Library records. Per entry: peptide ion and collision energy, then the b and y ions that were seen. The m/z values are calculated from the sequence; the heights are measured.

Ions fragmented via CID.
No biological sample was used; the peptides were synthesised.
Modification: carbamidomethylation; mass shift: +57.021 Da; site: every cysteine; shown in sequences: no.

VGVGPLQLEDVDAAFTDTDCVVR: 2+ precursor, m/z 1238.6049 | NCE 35
* 1369.605 100 [y12]
* 1112.504 98 [y9]
* 1183.541 75 [y10]
* 1254.578 67 [y11]
* 965.436 66 [y8]
* 1111.026 53 [y20²⁺]
* 1712.743 47 [y15]
* 1583.701 43 [y14]
* 1468.674 42 [y13]
* 1825.827 41 [y16]
* 1107.604 36 [b11]
* 864.388 33 [y7]
* 749.361 28 [y6]
* 1160.560 28 [y21²⁺]
* 1008.536 26 [b10]
* 1222.631 25 [b12]
* 1082.515 24 [y19²⁺]
* 1364.706 18 [b14]
* 1189.071 17 [y22²⁺]
* 533.286 16 [y4]
* 1511.774 16 [b15]
* 1727.849 12 [b17]
* 1293.668 11 [b13]
* 893.509 10 [b9]
* 764.466 8 [b8]
* 1033.989 8 [y18²⁺]
* 523.324 7 [b6]
* 977.447 7 [y17²⁺]
* 1612.822 7 [b16]
* 648.313 6 [y5]
* 1943.923 6 [b19]
* 651.382 5 [b7]
* 734.840 5 [y13²⁺]
* 685.306 4 [y12²⁺]
* 856.875 4 [y15²⁺]
* 913.417 4 [y16²⁺]
* 1953.886 4 [y17]
* 410.240 2 [b5]
* 627.793 2 [y11²⁺]
* 1828.896 2 [b18]
* 792.354 1 [y14²⁺]

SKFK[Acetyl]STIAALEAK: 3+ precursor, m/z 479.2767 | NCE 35
* 602.351 100 [y6]
* 417.740 81 [b7²⁺]
* 453.258 52 [b8²⁺]
* 531.314 49 [y5]
* 408.745 40 [y8²⁺]
* 460.277 39 [y4]
* 301.679 19 [y6²⁺]
* 834.472 14 [b7]
* 358.221 12 [y7²⁺]
* 721.388 12 [b6]
* 545.319 11 [b10²⁺]
* 715.435 10 [y7]
* 216.134 8 [b2]
* 347.193 8 [y3]
* 533.308 8 [b4]
* 609.840 8 [b11²⁺]
* 361.198 6 [b6²⁺]
* 452.261 6 [y9²⁺]
* 488.777 6 [b9²⁺]
* 218.150 4 [y2]
* 610.848 4 [y11²⁺]
* 620.340 4 [b5]
* 645.359 4 [b12²⁺]
* 266.160 2 [y5²⁺]
* 267.158 2 [b4²⁺]
* 310.674 2 [b5²⁺]
* 816.483 2 [y8]
* 903.515 1 [y9]
* 905.509 1 [b8]

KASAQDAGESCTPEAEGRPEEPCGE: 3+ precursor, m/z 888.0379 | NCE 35
* 1100.974 100 [b21²⁺]
* 923.405 46 [b18²⁺]
* 817.303 28 [y7]
* 462.165 21 [y4]
* 729.353 15 [b8]
* 1036.453 11 [b20²⁺]
* 1030.426 8 [y9]
* 1206.505 7 [b12]
* 1229.516 7 [b23²⁺]
* 1031.410 4 [y19²⁺]
* 1159.468 4 [y10]
* 1230.505 4 [y11]
* 603.756 3 [b12²⁺]
* 752.323 3 [b15²⁺]
* 779.328 3 [y14²⁺]
* 845.355 3 [b17²⁺]
* 858.395 3 [b9]
* 859.343 3 [y15²⁺]
* 1456.601 3 [y13]
* 591.208 2 [y5]
* 601.294 2 [b6]
* 672.331 2 [b7]
* 716.804 2 [b14²⁺]
* 902.859 2 [y16²⁺]
* 1105.458 2 [b11]
* 365.113 1 [y3]
* 945.427 1 [b10]
* 973.404 1 [y8]
* 995.891 1 [y18²⁺]
* 1149.501 1 [b22²⁺]
* 1231.987 1 [y23²⁺]
* 1258.027 1 [b24²⁺]

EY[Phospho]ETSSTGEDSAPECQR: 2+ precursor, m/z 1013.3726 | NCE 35
* 689.304 100 [y5]
* 1337.442 23 [b12]
* 1148.464 19 [y10]
* 690.202 15 [b5]
* 962.400 14 [y8]
* 760.341 13 [y6]
* 1249.511 12 [y11]
* 847.373 11 [y7]
* 1336.543 11 [y12]
* 1423.575 7 [y13]
* 1179.373 5 [b10]
* 1266.405 5 [b11]
* 1524.623 5 [y14]
* 463.208 4 [y3]
* 1064.346 3 [b9]
* 1091.442 3 [y9]
* 592.251 2 [y4]
* 603.170 2 [b4]
* 878.282 2 [b7]
* 1563.537 2 [b14]
* 373.080 1 [b2]
* 502.122 1 [b3]
* 762.815 1 [y14²⁺]
* 777.234 1 [b6]
* 827.336 1 [y15²⁺]
* 1653.666 1 [y15]
* 1851.626 1 [b16]

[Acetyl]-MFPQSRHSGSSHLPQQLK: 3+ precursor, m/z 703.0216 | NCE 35
* 893.969 100 [y16²⁺]
* 613.367 69 [y5]
* 747.849 41 [b13²⁺]
* 691.307 34 [b12²⁺]
* 924.434 24 [b16²⁺]
* 980.976 20 [b17²⁺]
* 967.503 19 [y17²⁺]
* 726.451 15 [y6]
* 860.405 12 [b15²⁺]
* 781.413 11 [y14²⁺]
* 579.261 9 [b10²⁺]
* 659.847 9 [y12²⁺]
* 591.317 8 [y11²⁺]
* 845.443 8 [y15²⁺]
* 863.510 7 [y7]
* 432.259 6 [y7²⁺]
* 507.235 6 [b8²⁺]
* 789.371 6 [b6]
* 622.777 5 [b11²⁺]
* 633.270 5 [b5]
* 926.430 5 [b7]
* 950.542 5 [y8]
* 1094.595 4 [y10]
* 258.661 3 [y4²⁺]
* 260.197 3 [y2]
* 321.127 3 [b2]
* 388.255 3 [y3]
* 463.719 3 [b7²⁺]
* 475.775 3 [y8²⁺]
* 737.897 3 [y13²⁺]
* 516.314 2 [y4]
* 519.291 2 [y9²⁺]
* 535.745 2 [b9²⁺]
* 547.801 2 [y10²⁺]
* 796.375 2 [b14²⁺]
* 1013.462 2 [b8]
* 1157.516 2 [b10]
* 1181.627 2 [y11]
* 1244.548 2 [b11]
* 1494.691 2 [b13]
* 546.238 1 [b4]
* 1037.574 1 [y9]

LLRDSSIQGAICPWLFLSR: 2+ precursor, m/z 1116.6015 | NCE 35
* 1734.900 100 [y15]
* 918.520 73 [y7]
* 1078.550 73 [y8]
* 1319.693 69 [y11]
* 1447.751 52 [y12]
* 1314.683 48 [b12]
* 498.303 42 [b4]
* 1154.653 40 [b11]
* 913.510 29 [b8]
* 1003.517 29 [y17²⁺]
* 1041.569 29 [b10]
* 1191.634 29 [y9]
* 1262.671 29 [y10]
* 1849.927 27 [y16]
* 1060.059 21 [y18²⁺]
* 1597.816 21 [b14]
* 1560.836 19 [y13]
* 1647.868 19 [y14]
* 1710.900 19 [b15]
* 522.303 17 [y4]
* 986.030 15 [b17²⁺]
* 1857.968 15 [b16]
* 785.452 12 [b7]
* 1029.546 12 [b18²⁺]
* 929.488 10 [b16²⁺]
* 970.532 10 [b9]
* 383.277 8 [b3]
* 657.845 8 [b12²⁺]
* 799.411 8 [b14²⁺]
* 867.953 8 [y15²⁺]
* 925.467 8 [y16²⁺]
* 585.336 6 [b5]
* 635.388 6 [y5]
* 672.367 6 [b6]
* 724.379 6 [y12²⁺]
* 821.467 6 [y6]
* 1971.052 6 [b17]
* 375.235 4 [y3]
* 596.321 4 [y9²⁺]
* 706.372 4 [b13²⁺]
* 1411.736 4 [b13]
* 577.830 2 [b11²⁺]

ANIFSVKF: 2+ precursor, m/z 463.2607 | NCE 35
* 380.721 100 [b7²⁺]
* 760.435 57 [b7]
* 166.086 55 [y1]
* 627.350 50 [y5]
* 446.240 29 [b4]
* 186.087 24 [b2]
* 480.282 21 [y4]
* 632.340 21 [b6]
* 299.171 19 [b3]
* 740.434 17 [y6]
* 294.181 14 [y2]
* 393.250 7 [y3]
* 370.721 5 [y6²⁺]
* 427.742 5 [y7²⁺]
* 533.272 5 [b5]

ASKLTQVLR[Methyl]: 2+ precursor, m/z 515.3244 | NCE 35
* 630.393 100 [y5]
* 743.477 80 [y6]
* 436.290 66 [y7²⁺]
* 400.255 37 [b4]
* 479.806 22 [y8²⁺]
* 529.346 19 [y4]
* 401.287 16 [y3]
* 302.219 10 [y2]
* 287.171 9 [b3]
* 841.514 8 [b8]
* 189.135 7 [y1]
* 501.303 7 [b5]
* 728.430 5 [b7]
* 372.242 3 [y6²⁺]
* 629.362 3 [b6]
* 871.572 3 [y7]
* 251.155 2 [b5²⁺]

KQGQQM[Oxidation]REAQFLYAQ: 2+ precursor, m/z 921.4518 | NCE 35
* 848.417 100 [b14²⁺]
* 812.899 76 [b13²⁺]
* 731.367 45 [b12²⁺]
* 857.404 13 [y14²⁺]
* 674.825 9 [b11²⁺]
* 717.335 9 [b6]
* 1201.574 9 [b10]
* 1348.643 9 [b11]
* 1073.516 7 [b9]
* 1461.727 7 [b12]
* 1585.743 7 [y13]
* 641.329 5 [y5]
* 840.425 5 [y7]
* 1002.479 5 [b8]
* 381.177 4 [y3]
* 769.388 4 [y6]
* 494.261 2 [y4]
* 570.299 2 [b5]
* 601.291 2 [b10²⁺]
* 1125.569 2 [y9]
* 1272.604 2 [y10]